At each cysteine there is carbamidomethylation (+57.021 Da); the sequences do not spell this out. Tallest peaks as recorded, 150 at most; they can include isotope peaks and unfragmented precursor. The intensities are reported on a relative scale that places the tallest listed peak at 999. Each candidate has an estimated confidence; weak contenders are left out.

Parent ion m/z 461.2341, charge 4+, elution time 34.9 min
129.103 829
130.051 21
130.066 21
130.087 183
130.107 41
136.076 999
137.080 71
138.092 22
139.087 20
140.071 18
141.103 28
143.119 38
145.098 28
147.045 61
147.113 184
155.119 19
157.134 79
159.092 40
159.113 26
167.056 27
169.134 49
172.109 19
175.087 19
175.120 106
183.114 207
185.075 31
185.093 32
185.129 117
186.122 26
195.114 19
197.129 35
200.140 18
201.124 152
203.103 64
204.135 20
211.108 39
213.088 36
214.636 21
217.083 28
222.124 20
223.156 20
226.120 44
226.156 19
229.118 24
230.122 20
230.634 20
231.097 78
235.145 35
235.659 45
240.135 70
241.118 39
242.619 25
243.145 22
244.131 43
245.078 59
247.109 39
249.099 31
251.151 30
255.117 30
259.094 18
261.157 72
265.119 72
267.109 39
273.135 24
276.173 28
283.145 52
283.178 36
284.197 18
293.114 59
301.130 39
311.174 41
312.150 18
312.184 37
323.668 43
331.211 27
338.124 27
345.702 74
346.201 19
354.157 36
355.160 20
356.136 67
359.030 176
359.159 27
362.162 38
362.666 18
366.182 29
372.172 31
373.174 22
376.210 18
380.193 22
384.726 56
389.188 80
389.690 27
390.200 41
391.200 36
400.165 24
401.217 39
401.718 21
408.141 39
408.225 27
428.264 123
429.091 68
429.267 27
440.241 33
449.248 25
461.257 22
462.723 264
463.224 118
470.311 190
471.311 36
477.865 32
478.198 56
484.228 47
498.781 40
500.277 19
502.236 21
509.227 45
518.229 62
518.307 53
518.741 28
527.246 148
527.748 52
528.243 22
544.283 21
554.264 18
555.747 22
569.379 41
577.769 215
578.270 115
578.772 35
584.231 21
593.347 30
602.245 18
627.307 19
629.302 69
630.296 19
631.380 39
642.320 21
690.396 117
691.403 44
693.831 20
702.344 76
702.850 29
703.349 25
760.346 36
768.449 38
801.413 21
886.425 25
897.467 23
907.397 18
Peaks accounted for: y1 +K (147.11) | y2 +N (261.16) | y3 +E (390.20) | y5 +IK (631.38) | y6 +H (768.45) | y6++ (384.73) | y7 +E (897.47) | y7++ (449.25) | y8++ +V (498.78) | y11++ +DEY (702.34) | b4 (554.26) | y1-H2O (129.10) | y1-NH3 (130.09) | y2-H2O (243.15) | y2-NH3 (244.13) | y4-H2O (500.28) | y6-NH3++ (376.21) | y7-H2O++ (440.24) | y11-NH3++ (693.83) | a2 (283.15) | KDE-H2O internal (355.16) | VEH internal (366.18) | KDE internal (373.17) | EHI internal (380.19) | FKD internal (391.20) | DEY internal (408.14) | imm. Y (136.08) | imm. Y 13C (137.08) | y11++ 13C (702.85) | y11++ 13C2 (703.35)
Putative peptide: YFKDEYVEHIKENK
How sure: 99%
Elemental formula: C85H124N20O26
Cleavages seen: 9 of 13
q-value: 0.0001
Precursor neutral mass: 1840.907 Da
Order not shown by the fragments: Y1-K3, E5-Y6, I10-K11

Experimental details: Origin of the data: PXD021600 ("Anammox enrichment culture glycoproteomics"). Organisms in this study: Candidatus Kuenenia stuttgartensis and Candidatus Brocadia sapporoensis. Conditions of this sample: material: enrichment culture biomass. enzyme=trypsin. MS/MS on Q Exactive, fragmentation by HCD.